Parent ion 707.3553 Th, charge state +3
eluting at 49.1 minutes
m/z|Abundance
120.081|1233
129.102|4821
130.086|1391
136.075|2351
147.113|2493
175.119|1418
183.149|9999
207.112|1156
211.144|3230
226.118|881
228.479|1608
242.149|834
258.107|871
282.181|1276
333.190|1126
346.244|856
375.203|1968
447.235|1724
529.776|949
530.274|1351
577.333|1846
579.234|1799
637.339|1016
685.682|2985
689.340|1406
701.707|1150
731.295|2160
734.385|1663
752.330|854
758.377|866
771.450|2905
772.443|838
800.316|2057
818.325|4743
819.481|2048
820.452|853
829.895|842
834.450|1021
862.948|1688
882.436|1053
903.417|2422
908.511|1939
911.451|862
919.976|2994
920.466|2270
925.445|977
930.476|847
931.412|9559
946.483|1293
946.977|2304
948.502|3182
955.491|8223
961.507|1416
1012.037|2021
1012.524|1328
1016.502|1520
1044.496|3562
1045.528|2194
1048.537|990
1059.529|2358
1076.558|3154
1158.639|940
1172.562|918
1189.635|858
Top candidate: RENESDSLIQELETSNKK [0.90]
Theoretical neutral mass: 2119.0393 Da
Explained intensity: 38%
From protein: Kinesin-like protein KIF20B (KIF20B, Q96Q89)
Position in protein: 741-758
Observed mass: 2119.044 Da
Residues the ladder does not order: R1-D6, E11-E13, T14-K17
Peak labels:
129.10 → y1-H2O
130.09 → y1-NH3
147.11 → y1
529.78 → y9-H2O++
530.27 → y9-NH3++
577.33 → y5
689.34 → y6-NH3
731.30 → b6
800.32 → b7-H2O
818.33 → b7
903.42 → a8
931.41 → b8
948.50 → y8
1016.50 → a9
1044.50 → b9
1059.53 → y9-NH3
1076.56 → y9
1172.56 → b10
1189.64 → y10

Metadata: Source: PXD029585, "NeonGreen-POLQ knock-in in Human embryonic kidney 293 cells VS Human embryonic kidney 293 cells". The sample analysed here came from Homo sapiens. The sample: strain: HEK-293T; material: nuclear extract; extract: mNeonGreen-Trap immunoprecipitation. The proteins underwent trypsin digestion. Run on Orbitrap Exploris 480, fragmented with HCD.